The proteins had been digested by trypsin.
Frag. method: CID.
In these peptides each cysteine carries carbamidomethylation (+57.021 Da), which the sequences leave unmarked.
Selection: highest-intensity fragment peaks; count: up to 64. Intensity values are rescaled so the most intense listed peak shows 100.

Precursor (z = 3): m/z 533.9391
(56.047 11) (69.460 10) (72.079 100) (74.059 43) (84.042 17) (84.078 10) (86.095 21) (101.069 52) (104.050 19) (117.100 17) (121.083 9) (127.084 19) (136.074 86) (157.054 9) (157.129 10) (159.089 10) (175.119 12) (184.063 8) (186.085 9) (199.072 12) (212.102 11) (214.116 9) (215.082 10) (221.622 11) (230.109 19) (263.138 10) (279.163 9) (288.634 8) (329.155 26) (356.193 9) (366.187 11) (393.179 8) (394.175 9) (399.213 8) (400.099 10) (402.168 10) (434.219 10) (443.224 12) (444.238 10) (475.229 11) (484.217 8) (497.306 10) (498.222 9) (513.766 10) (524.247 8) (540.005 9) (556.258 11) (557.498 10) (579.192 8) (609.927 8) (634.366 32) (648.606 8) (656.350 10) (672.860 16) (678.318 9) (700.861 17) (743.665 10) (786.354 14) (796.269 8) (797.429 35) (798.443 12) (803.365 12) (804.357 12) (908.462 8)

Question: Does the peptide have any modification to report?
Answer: No reportable modification.

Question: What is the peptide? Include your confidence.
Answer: VQQSMTQYVNVFR (firm)

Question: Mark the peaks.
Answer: {"immonium V": 72.079, "immonium Y": 136.074, "immonium T": 74.059, "y6": 797.429, "y5": 634.366, "immonium M": 104.050, "b7-NH3": 786.354, "b7": 803.365, "b4": 443.224, "y1": 175.119, "b5-H2O": 556.258, "y8(2+)": 513.766, "y11-NH3(2+)": 678.318, "b3": 356.193, "y6(2+)": 399.213, "int TQY": 393.179, "y7-NH3": 908.462}

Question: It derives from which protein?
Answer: succinate dehydrogenase (sdhA, I3R8D5), residues 489 to 501.